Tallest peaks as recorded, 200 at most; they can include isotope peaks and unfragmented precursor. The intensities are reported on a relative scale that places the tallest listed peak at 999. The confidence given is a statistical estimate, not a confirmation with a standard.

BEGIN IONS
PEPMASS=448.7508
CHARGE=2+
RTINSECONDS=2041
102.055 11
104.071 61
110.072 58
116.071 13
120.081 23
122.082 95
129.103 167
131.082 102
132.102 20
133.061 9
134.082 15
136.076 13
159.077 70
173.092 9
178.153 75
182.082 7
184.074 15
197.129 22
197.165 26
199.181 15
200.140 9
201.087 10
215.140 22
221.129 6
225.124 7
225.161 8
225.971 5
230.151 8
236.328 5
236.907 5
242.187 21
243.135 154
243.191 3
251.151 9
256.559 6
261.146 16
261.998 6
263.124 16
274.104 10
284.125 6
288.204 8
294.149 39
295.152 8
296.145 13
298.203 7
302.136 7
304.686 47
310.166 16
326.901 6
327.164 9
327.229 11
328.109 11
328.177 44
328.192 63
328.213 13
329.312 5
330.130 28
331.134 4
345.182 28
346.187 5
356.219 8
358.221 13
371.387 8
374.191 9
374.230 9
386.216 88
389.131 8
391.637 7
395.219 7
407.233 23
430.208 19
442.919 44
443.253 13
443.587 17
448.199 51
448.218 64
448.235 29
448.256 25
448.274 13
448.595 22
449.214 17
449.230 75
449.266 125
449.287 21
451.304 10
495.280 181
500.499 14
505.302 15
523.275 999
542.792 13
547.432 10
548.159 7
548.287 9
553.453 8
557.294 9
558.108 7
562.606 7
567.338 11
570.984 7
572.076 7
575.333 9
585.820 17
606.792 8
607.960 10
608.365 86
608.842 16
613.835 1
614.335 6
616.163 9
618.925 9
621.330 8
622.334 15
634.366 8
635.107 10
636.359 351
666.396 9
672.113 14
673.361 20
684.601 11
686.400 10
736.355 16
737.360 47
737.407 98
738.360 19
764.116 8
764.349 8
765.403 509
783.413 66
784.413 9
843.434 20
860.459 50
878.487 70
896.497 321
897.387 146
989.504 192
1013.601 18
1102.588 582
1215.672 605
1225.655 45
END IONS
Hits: {"RTGAHLEL": "90%"}
Modifications: none; Molecular formula: C38H65N13O12; Calculated monoisotopic mass: 895.4876 Da; Precursor error: -0.6 ppm; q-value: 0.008; From protein: Vigilin (HDLBP, Q00341); Protein positions: 110-117; Species: Homo sapiens; Observed mass: 895.487 Da; Order not fixed by the main ion series: R1-A4
Ion assignments: 132.10 (y1) | 261.15 (y2) | 374.23 (y3) | 386.22 (b4) | 523.28 (b5) | 636.36 (b6) | 765.40 (b7) | 243.14 (y2-18) | 356.22 (y3-18) | 358.22 (a4) | 495.28 (a5) | 608.37 (a6) | 737.41 (a7) | 896.50 (p) | 102.06 (immonium E) | 110.07 (immonium H)

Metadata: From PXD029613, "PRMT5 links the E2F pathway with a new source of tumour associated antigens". The sample is from Homo sapiens. Sample conditions: strain: HCT116; material: colon cancer cells. Enzyme field: none; sample not digested. The peptides were measured on Orbitrap Fusion Lumos.